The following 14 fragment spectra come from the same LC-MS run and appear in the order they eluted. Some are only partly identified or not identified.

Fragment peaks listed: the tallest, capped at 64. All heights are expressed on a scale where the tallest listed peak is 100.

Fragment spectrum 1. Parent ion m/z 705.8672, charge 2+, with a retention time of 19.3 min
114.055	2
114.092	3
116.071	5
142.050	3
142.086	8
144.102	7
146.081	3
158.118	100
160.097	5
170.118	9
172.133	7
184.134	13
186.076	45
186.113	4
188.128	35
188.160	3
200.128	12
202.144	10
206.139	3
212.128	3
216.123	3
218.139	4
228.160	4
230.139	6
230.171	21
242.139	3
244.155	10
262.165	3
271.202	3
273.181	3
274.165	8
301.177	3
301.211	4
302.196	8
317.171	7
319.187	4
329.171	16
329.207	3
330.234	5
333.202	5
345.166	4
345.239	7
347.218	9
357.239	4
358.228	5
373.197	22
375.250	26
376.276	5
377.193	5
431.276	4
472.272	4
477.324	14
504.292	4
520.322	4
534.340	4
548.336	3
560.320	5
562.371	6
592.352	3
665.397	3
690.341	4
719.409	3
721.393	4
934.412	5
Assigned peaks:
* 376.276 = y1 +K[TMT6plex]
* 477.324 = y2 +T
* 592.352 = y3 +D
* 721.393 = y4 +E
* 358.228 = b1 +[TMT6plex]-Q
* 472.272 = b2 +N
* 690.341 = b3 +W[Dioxidation]
* 934.412 = b5 +ED
* 330.234 = a1
* 230.171 = intact tag
Peptide: [TMT6plex]-QNW[Dioxidation]EDTK[TMT6plex]
Confidence: 40%

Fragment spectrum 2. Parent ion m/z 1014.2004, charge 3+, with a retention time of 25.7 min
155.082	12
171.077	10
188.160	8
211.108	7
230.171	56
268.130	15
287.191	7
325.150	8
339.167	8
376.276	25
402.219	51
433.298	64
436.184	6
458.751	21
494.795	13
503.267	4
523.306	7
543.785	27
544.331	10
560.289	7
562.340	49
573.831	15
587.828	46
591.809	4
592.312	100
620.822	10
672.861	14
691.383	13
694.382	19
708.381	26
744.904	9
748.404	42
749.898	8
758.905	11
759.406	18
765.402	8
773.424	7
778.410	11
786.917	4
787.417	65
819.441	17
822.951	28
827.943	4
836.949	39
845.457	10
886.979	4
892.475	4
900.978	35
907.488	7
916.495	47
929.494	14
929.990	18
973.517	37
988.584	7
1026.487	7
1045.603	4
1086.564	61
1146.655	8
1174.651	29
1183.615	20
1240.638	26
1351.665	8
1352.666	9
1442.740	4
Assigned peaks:
* 376.276 = y1 +K[TMT6plex]
* 433.298 = y2 +G
* 562.340 = y3 +E
* 691.383 = y4 +E
* 748.404 = y5 +G
* 819.441 = y6 +A
* 916.495 = y7 +P
* 458.751 = y7 2+
* 973.517 = y8 +G
* 1086.564 = y9 +P[Oxidation]
* 543.785 = y9 2+
* 1183.615 = y10 +P
* 592.312 = y10 2+
* 1240.638 = y11 +G
* 620.822 = y11 2+
* 287.191 = b1 +[TMT6plex]-G
* 402.219 = b2 +D
* 503.267 = b3 +T
* 560.289 = b4 +G
* 988.584 = b6 +AK[TMT6plex]
* 494.795 = b6 2+
* 1045.603 = b7 +G
* 523.306 = b7 2+
* 1174.651 = b8 +E
* 587.828 = b8 2+
* 672.861 = b10 2+ +P[Oxidation]G
* 708.381 = b11 2+ +A
* 758.905 = b12 2+ +T
* 787.417 = b13 2+ +G
* 836.949 = b14 2+ +V
* 900.978 = b15 2+ +Q
* 929.494 = b16 2+ +G
* 544.331 = y3-H2O
* 1351.665 = y12-NH3
* 749.898 = b12-H2O 2+
* 778.410 = b13-H2O 2+
* 827.943 = b14-H2O 2+
* 1146.655 = a8
* 155.082 = internal GP
* 171.077 = internal P[Oxidation]G
* 211.108 = internal PP[Oxidation]
* 268.130 = internal GPP[Oxidation]
* 325.150 = internal GPP[Oxidation]G
* 339.167 = internal P[Oxidation]GPA
* 230.171 = intact tag
* 759.406 = b12 2+ 13C
* 929.990 = b16 2+ 13C
* 1352.666 = y12-NH3 13C
Peptide: [TMT6plex]-GDTGAK[TMT6plex]GEP[Oxidation]GATGVQGPP[Oxidation]GPAGEEGK[TMT6plex]
Confidence: 75%

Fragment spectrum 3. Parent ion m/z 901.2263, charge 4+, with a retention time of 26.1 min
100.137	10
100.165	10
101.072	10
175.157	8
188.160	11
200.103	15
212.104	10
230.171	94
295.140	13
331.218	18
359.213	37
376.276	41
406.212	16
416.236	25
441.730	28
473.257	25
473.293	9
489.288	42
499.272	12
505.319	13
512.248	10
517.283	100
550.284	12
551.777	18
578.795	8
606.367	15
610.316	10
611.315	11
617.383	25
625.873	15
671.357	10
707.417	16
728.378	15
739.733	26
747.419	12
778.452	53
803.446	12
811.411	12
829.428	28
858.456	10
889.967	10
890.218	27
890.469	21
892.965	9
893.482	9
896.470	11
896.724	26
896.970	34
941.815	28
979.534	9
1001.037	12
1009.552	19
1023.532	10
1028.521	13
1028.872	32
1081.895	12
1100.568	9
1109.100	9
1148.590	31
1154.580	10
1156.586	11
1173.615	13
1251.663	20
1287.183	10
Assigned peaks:
* 376.276 = y1 +K[TMT6plex]
* 505.319 = y2 +E
* 606.367 = y3 +T
* 707.417 = y4 +T
* 778.452 = y5 +A
* 893.482 = y6 +D
* 625.873 = y7 2+ +K[TMT6plex]
* 747.419 = y9 2+ +NE
* 1009.552 = y14 2+
* 1109.100 = y16 2+ +AQ
* 739.733 = y16 3+
* 1173.615 = y17 2+ +E
* 1251.663 = y19 2+ +GV
* 1287.183 = y20 2+ +A
* 858.456 = y20 3+
* 1028.872 = y26 3+
* 359.213 = b1 +[TMT6plex]-E
* 416.236 = b2 +G
* 517.283 = b3 +T
* 671.357 = b5 +PG
* 728.378 = b6 +G
* 829.428 = b7 +T
* 1028.521 = b9 +AQ
* 1156.586 = b11 +AG
* 941.815 = b24 3+
* 1001.037 = y14-NH3 2+
* 499.272 = b3-H2O
* 811.411 = b7-H2O
* 331.218 = a1
* 489.288 = a3
* 896.470 = p-H2O 4+
* 896.724 = p-NH3 4+
* 200.103 = internal AQ
* 212.104 = internal PGG
* 473.293 = internal K[TMT6plex]D
* 512.248 = internal PGGTAQ
* 101.072 = imm(Q)
* 230.171 = intact tag
* 896.970 = p-NH3 4+ 13C
Peptide: [TMT6plex]-EGTPGGTAQAGVEAQPARAENEK[TMT6plex]DATTEK[TMT6plex] via the M+1 peak
Confidence: 99%
Mods: a TMT 6/10/11-plex tag on the N-terminus, a TMT 6/10/11-plex tag on K23 and a TMT 6/10/11-plex tag on K29
Bond coverage: 20 of 28

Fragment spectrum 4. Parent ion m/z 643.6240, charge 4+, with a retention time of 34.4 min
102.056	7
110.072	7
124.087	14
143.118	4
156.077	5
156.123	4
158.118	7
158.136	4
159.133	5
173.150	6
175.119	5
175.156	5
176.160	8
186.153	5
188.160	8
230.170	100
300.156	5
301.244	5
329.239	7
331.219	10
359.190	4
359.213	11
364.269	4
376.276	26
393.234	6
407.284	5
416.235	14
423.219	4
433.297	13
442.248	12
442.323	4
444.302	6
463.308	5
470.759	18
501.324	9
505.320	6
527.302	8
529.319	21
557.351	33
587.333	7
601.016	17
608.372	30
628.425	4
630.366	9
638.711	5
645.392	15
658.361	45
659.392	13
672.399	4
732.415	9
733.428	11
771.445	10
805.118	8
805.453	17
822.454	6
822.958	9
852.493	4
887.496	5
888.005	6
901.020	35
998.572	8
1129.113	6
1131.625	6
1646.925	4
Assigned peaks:
* 376.276 = y1 +K[TMT6plex]
* 364.269 = y3 3+ +K[TMT6plex]K[TMT6plex]
* 407.284 = y4 3+ +E
* 852.493 = y8 2+
* 901.020 = y9 2+ +P
* 601.016 = y9 3+
* 638.711 = y10 3+ +L
* 359.213 = b1 +[TMT6plex]-E
* 416.235 = b2 +G
* 529.319 = b3 +L
* 658.361 = b4 +E
* 771.445 = b5 +L
* 331.219 = a1
* 501.324 = a3
* 630.366 = a4
* 300.156 = internal GLE
* 102.056 = imm(E)
* 230.170 = intact tag
Peptide: [TMT6plex]-EGLELPED[Dehydrated]EEEK[TMT6plex]K[TMT6plex]K[TMT6plex]
Confidence: 50%
Other candidates: [TMT6plex]-EGLELPE[Dehydrated]DEEEK[TMT6plex]K[TMT6plex]K[TMT6plex] [10%]; [TMT6plex]-EGLELPEDE[Dehydrated]EEK[TMT6plex]K[TMT6plex]K[TMT6plex] [10%]; [TMT6plex]-EGLELPEDEE[Dehydrated]EK[TMT6plex]K[TMT6plex]K[TMT6plex] [10%]
The fragments leave the site open.

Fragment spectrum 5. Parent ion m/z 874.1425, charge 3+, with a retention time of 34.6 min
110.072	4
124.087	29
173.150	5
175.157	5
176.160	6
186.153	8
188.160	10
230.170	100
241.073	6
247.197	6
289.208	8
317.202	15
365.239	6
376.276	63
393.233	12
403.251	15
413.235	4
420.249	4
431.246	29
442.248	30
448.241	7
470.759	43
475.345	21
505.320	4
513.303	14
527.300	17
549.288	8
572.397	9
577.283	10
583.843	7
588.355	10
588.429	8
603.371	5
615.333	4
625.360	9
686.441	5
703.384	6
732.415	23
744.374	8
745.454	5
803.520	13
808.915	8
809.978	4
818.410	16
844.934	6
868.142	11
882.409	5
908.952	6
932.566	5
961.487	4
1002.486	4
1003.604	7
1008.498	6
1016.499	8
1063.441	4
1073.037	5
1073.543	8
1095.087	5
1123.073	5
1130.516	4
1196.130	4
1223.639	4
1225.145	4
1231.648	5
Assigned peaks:
* 376.276 = y1 +K[TMT6plex]
* 475.345 = y2 +V
* 588.429 = y3 +L
* 803.520 = y5 +SQ
* 932.566 = y6 +E
* 1003.604 = y7 +A
* 745.454 = y9 2+ +K[TMT6plex]E
* 809.978 = y10 2+ +E
* 1095.087 = y15 2+
* 317.202 = b1 +[TMT6plex]-S
* 431.246 = b2 +N
* 615.333 = b4 +PS
* 744.374 = b5 +E
* 1130.516 = b8 +QEE
* 808.915 = b10 2+ +K[TMT6plex]E
* 908.952 = b12 2+ +AE
* 1016.499 = b14 2+ +SQ
* 1073.037 = b15 2+ +L
* 413.235 = b2-H2O
* 289.208 = a1
* 403.251 = a2
* 230.170 = intact tag
* 1073.543 = b15 2+ 13C
Peptide: [TMT6plex]-SNPSEQEEK[TMT6plex]EAESQLVK[TMT6plex] via the M+1 peak
Confidence: 99%
Mods: a TMT 6/10/11-plex tag on the N-terminus, a TMT 6/10/11-plex tag on K9 and a TMT 6/10/11-plex tag on K17
Bond coverage: 12 of 16

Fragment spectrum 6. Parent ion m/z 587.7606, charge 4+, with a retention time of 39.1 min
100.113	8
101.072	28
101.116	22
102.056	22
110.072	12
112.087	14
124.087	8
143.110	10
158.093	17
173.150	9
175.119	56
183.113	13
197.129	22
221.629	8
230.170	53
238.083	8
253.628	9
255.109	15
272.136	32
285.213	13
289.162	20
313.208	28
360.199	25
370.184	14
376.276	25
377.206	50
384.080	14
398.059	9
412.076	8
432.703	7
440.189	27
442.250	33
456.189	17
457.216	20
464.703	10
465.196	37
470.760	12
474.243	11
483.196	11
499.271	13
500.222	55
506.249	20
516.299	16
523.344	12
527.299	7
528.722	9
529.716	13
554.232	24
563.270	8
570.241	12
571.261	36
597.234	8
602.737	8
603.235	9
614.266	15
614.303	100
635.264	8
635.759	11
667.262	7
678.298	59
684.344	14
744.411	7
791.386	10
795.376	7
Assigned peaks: no ion series assigned
Peptide: no peptide assigned

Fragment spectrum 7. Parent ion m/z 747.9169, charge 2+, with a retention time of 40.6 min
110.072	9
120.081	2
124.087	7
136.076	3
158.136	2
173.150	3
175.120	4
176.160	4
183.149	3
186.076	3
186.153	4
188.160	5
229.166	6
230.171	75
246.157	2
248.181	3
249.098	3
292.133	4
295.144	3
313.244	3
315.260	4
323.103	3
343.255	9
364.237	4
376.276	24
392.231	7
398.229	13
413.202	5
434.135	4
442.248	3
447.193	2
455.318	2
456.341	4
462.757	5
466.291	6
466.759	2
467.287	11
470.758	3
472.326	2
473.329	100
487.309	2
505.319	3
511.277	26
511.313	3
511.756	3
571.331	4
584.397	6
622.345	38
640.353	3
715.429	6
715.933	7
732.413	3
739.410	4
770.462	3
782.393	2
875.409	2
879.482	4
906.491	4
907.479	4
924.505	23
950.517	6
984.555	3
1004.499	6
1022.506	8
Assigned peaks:
* 376.276 = y1 +K[TMT6plex]
* 473.329 = y2 +P
* 782.393 = y5 +GVD[Cation:Ca]
* 343.255 = b1 +[TMT6plex]-I
* 456.341 = b2 +L
* 584.397 = b3 +Q
* 770.462 = b5 +EG
* 1022.506 = b7 +VD[Cation:Ca]
* 455.318 = y2-H2O
* 1004.499 = b7-H2O
* 315.260 = a1
* 739.410 = p-NH3 2+
* 230.171 = intact tag
Peptide: [TMT6plex]-ILQEGVDPK[TMT6plex], carrying a calcium ion in place of two protons (+37.947 Da) at an undetermined site
Confidence: 90%

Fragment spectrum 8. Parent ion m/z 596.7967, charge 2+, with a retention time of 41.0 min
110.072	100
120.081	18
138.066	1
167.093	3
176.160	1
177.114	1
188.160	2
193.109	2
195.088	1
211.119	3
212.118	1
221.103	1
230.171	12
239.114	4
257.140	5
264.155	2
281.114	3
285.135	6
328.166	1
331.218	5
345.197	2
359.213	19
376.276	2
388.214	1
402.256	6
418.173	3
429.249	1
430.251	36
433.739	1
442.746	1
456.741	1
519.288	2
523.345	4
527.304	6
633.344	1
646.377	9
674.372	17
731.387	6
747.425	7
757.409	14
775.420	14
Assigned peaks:
* 281.114 = y2 +FD
* 418.173 = y3 +H
* 359.213 = b1 +[TMT6plex]-E
* 430.251 = b2 +A
* 527.304 = b3 +P
* 674.372 = b4 +F
* 775.420 = b5 +T
* 456.741 = b6 2+ +H
* 757.409 = b5-H2O
* 331.218 = a1
* 402.256 = a2
* 646.377 = a4
* 747.425 = a5
* 211.119 = internal TH-CO
* 221.103 = internal TH-H2O
* 239.114 = internal TH
* 257.140 = internal HF-CO
* 285.135 = internal HF
* 110.072 = imm(H)
* 120.081 = imm(F)
* 230.171 = intact tag
Peptide: [TMT6plex]-EAPFTHFD
Confidence: 98%
Mods: a TMT 6/10/11-plex tag on the N-terminus
Bond coverage: 6 of 7

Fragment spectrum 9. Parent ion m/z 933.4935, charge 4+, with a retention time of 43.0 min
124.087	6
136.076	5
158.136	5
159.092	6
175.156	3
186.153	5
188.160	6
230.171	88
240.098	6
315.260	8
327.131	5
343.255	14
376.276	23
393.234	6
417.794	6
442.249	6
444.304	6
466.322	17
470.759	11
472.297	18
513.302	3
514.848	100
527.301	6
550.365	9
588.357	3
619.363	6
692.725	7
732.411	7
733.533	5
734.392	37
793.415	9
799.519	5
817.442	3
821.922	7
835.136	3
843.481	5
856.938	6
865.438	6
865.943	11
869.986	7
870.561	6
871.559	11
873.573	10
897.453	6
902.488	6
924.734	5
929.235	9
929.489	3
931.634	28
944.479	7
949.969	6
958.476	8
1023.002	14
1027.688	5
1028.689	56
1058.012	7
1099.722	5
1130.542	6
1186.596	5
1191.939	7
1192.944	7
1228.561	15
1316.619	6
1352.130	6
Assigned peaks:
* 376.276 = y1 +K[TMT6plex]
* 733.533 = y2 +K[TMT6plex]
* 417.794 = y3 2+ +T
* 931.634 = y4 +P
* 466.322 = y4 2+
* 1028.689 = y5 +P
* 514.848 = y5 2+
* 1099.722 = y6 +A
* 550.365 = y6 2+
* 843.481 = y11 2+
* 343.255 = b1 +[TMT6plex]-L
* 472.297 = b2 +E
* 619.363 = b3 +F
* 734.392 = b4 +D
* 897.453 = b5 +Y
* 1228.561 = b8 +SED
* 793.415 = b9 2+ +K[TMT6plex]
* 821.922 = b10 2+ +G
* 865.438 = b11 2+ +S
* 958.476 = b12 2+ +W
* 1023.002 = b13 2+ +E
* 1130.542 = b15 2+ +SQ
* 949.969 = b12-NH3 2+
* 1058.012 = b14-NH3 2+
* 315.260 = a1
* 444.304 = a2
* 136.076 = imm(Y)
* 159.092 = imm(W)
* 230.171 = intact tag
* 865.943 = b11 2+ 13C
Peptide: [TMT6plex]-LEFDYSEDK[TMT6plex]GSWESQQENAPPTK[TMT6plex]K[TMT6plex] via the M+1 peak
Confidence: 95%
Mods: a TMT 6/10/11-plex tag on the N-terminus, a TMT 6/10/11-plex tag on K9, a TMT 6/10/11-plex tag on K23 and a TMT 6/10/11-plex tag on K24
Bond coverage: 18 of 23

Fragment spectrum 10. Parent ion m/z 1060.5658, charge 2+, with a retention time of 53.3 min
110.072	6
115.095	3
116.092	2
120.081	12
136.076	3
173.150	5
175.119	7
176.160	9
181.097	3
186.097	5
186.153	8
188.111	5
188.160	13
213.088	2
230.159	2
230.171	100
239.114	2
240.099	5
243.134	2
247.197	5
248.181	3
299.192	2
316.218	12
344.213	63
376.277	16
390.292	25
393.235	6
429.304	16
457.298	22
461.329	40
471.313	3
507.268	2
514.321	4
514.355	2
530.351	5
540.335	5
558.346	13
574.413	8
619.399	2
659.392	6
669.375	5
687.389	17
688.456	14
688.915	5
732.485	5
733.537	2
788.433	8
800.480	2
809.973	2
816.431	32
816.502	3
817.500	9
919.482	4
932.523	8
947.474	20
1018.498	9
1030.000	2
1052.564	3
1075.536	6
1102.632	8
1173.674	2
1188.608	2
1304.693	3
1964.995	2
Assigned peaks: no ion series assigned
Peptide: unknown

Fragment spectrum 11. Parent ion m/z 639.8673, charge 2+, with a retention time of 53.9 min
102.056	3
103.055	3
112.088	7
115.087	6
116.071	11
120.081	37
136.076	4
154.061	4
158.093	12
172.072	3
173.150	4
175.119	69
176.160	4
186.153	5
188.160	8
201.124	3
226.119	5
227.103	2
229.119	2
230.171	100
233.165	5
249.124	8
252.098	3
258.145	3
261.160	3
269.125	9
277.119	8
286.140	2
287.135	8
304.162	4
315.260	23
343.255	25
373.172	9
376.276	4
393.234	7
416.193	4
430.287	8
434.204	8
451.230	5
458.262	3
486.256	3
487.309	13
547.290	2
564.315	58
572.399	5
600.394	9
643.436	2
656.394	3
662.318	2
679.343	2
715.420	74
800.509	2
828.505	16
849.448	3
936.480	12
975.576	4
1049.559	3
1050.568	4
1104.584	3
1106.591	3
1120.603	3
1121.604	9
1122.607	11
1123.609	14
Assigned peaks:
* 175.119 = y1 +R
* 304.162 = y2 +E
* 451.230 = y3 +F
* 564.315 = y4 +I
* 679.343 = y5 +D
* 849.448 = y7 +GL
* 936.480 = y8 +S
* 343.255 = b1 +[TMT6plex]-I
* 430.287 = b2 +S
* 487.309 = b3 +G
* 600.394 = b4 +L
* 715.420 = b5 +D
* 828.505 = b6 +I
* 975.576 = b7 +F
* 158.093 = y1-NH3
* 287.135 = y2-NH3
* 434.204 = y3-NH3
* 547.290 = y4-NH3
* 662.318 = y5-NH3
* 315.260 = a1
* 572.399 = a4
* 800.509 = a6
* 201.124 = internal LD-CO
* 229.119 = internal LD
* 233.165 = internal IF-CO
* 249.124 = internal FE-CO
* 258.145 = internal SGL
* 261.160 = internal IF
* 277.119 = internal FE
* 286.140 = internal GLD
* 373.172 = internal SGLD
* 102.056 = imm(E)
* 112.088 = imm(R-NH3)
* 120.081 = imm(F)
* 230.171 = intact tag
Peptide: [TMT6plex]-ISGLDIFER
Confidence: 99%
Mods: a TMT 6/10/11-plex tag on the N-terminus
Bond coverage: 8 of 8

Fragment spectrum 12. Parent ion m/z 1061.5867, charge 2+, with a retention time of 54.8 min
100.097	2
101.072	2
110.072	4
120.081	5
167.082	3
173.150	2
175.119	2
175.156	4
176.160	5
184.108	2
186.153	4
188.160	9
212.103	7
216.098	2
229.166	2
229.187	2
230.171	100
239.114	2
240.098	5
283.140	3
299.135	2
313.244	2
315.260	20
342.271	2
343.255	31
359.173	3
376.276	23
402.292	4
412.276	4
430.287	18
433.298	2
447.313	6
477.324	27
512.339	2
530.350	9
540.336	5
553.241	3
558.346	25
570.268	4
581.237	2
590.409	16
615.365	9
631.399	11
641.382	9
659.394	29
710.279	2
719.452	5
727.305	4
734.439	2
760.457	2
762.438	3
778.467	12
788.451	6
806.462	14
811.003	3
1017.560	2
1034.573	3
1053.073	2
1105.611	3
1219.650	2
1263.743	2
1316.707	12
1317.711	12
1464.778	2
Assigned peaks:
* 376.276 = y1 +K[TMT6plex]
* 477.324 = y2 +T
* 590.409 = y3 +I
* 719.452 = y4 +E
* 1034.573 = y7 +D[Dehydrated]FA
* 1105.611 = y8 +A
* 1219.650 = y9 +N
* 1316.707 = y10 +P
* 343.255 = b1 +[TMT6plex]-L
* 430.287 = b2 +S
* 558.346 = b3 +Q
* 659.394 = b4 +T
* 806.462 = b5 +F
* 1017.560 = b7 +PN
* 412.276 = b2-H2O
* 540.336 = b3-H2O
* 641.382 = b4-H2O
* 788.451 = b5-H2O
* 315.260 = a1
* 402.292 = a2
* 530.350 = a3
* 631.399 = a4
* 778.467 = a5
* 1053.073 = p-NH3 2+
* 184.108 = internal PN-CO
* 212.103 = internal PN
* 216.098 = internal SQ
* 283.140 = internal PNA
* 359.173 = internal FPN
* 101.072 = imm(Q)
* 120.081 = imm(F)
* 230.171 = intact tag
* 1317.711 = y10 13C
Peptide: [TMT6plex]-LSQTFPNAD[Dehydrated]FAEITK[TMT6plex]
Confidence: 85%
Mods: a TMT 6/10/11-plex tag on the N-terminus, dehydration on D9 and a TMT 6/10/11-plex tag on K15
Bond coverage: 12 of 14

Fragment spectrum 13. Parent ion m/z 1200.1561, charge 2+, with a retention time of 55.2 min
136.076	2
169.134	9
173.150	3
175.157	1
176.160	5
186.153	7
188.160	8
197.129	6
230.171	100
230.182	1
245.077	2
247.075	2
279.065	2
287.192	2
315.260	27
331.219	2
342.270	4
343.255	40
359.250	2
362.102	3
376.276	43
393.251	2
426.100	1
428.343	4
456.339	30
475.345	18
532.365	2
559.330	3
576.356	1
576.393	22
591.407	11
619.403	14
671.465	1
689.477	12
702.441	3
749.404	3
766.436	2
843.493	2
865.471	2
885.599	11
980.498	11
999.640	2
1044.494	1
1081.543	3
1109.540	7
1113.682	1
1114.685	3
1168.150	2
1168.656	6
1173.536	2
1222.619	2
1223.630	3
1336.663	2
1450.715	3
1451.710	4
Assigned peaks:
* 376.276 = y1 +K[TMT6plex]
* 475.345 = y2 +V
* 576.393 = y3 +T
* 689.477 = y4 +L
* 885.599 = y6 +PV
* 999.640 = y7 +N
* 1113.682 = y8 +N
* 343.255 = b1 +[TMT6plex]-I
* 456.339 = b2 +L
* 619.403 = b3 +Y
* 766.436 = b4 +M[Oxidation]
* 1044.494 = b6 +M[Dioxidation]D
* 1173.536 = b7 +E
* 359.250 = y1-NH3
* 671.465 = y4-H2O
* 702.441 = b4-CH4SO
* 865.471 = b5-CH4SO
* 980.498 = b6-CH4SO
* 1109.540 = b7-CH4SO
* 1222.619 = b8-CH4SO
* 1336.663 = b9-CH4SO
* 1450.715 = b10-CH4SO
* 315.260 = a1
* 428.343 = a2
* 591.407 = a3
* 1168.150 = p-CH4SO 2+
* 169.134 = internal PV-CO
* 197.129 = internal PV
* 245.077 = internal DE
* 279.065 = internal M[Dioxidation]D
* 426.100 = internal M[Oxidation]M[Dioxidation]D
* 136.076 = imm(Y)
* 230.171 = intact tag
* 1168.656 = p-CH4SO 2+ 13C
* 1223.630 = b8-CH4SO 13C
* 1451.710 = b10-CH4SO 13C
Peptide: [TMT6plex]-ILYM[Oxidation]M[Dioxidation]DEINNPVLTVK[TMT6plex]
Confidence: 90%
Mods: a TMT 6/10/11-plex tag on the N-terminus, oxidation on M4, dioxidation on M5 and a TMT 6/10/11-plex tag on K16
Bond coverage: 13 of 15

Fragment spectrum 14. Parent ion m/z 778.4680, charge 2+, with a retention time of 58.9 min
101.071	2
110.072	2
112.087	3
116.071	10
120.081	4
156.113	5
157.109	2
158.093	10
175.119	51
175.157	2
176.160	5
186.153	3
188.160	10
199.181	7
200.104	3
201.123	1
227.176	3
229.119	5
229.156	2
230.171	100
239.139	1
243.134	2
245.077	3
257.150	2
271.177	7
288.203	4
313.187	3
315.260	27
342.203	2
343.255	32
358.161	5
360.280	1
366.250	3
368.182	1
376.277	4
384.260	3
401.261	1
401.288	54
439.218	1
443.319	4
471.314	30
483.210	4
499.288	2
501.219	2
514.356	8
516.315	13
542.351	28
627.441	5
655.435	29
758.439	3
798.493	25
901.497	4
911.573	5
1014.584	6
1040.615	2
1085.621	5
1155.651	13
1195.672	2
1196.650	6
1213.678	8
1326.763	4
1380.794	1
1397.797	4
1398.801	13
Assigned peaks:
* 175.119 = y1 +R
* 288.203 = y2 +L
* 401.288 = y3 +L
* 516.315 = y4 +D
* 758.439 = y6 +LE
* 901.497 = y7 +E[Methyl]
* 1014.584 = y8 +I
* 1085.621 = y9 +A
* 1213.678 = y10 +Q
* 343.255 = b1 +[TMT6plex]-I
* 471.314 = b2 +Q
* 542.351 = b3 +A
* 655.435 = b4 +I
* 798.493 = b5 +E[Methyl]
* 911.573 = b6 +L
* 1040.615 = b7 +E
* 1155.651 = b8 +D
* 157.109 = y1-H2O
* 158.093 = y1-NH3
* 271.177 = y2-NH3
* 384.260 = y3-NH3
* 499.288 = y4-NH3
* 1195.672 = y10-H2O
* 1196.650 = y10-NH3
* 315.260 = a1
* 443.319 = a2
* 514.356 = a3
* 627.441 = a4
* 199.181 = internal LL-CO
* 200.104 = internal QA
* 201.123 = internal DL-CO
* 227.176 = internal LL
* 229.119 = internal DL
* 229.156 = internal IE[Methyl]-CO
* 239.139 = internal IE[Methyl]-H2O
* 243.134 = internal LE
* 245.077 = internal ED
* 257.150 = internal IE[Methyl]
* 313.187 = internal QAI
* 342.203 = internal DLL
* 358.161 = internal LED
* 501.219 = internal E[Methyl]LED
* 101.071 = imm(Q)
* 112.087 = imm(R-NH3)
* 230.171 = intact tag
Peptide: [TMT6plex]-IQAIE[Methyl]LEDLLR
Confidence: 90%
Mods: a TMT 6/10/11-plex tag on the N-terminus and methylation on E5
Bond coverage: 10 of 10

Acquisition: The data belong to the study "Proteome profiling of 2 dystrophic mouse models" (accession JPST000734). Sample species: Mus musculus. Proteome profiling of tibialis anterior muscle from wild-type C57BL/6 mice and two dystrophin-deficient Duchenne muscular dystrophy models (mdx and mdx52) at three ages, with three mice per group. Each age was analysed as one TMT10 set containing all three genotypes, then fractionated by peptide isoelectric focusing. Protease for the digest: trypsin. How were the spectra acquired? On Q Exactive, using HCD.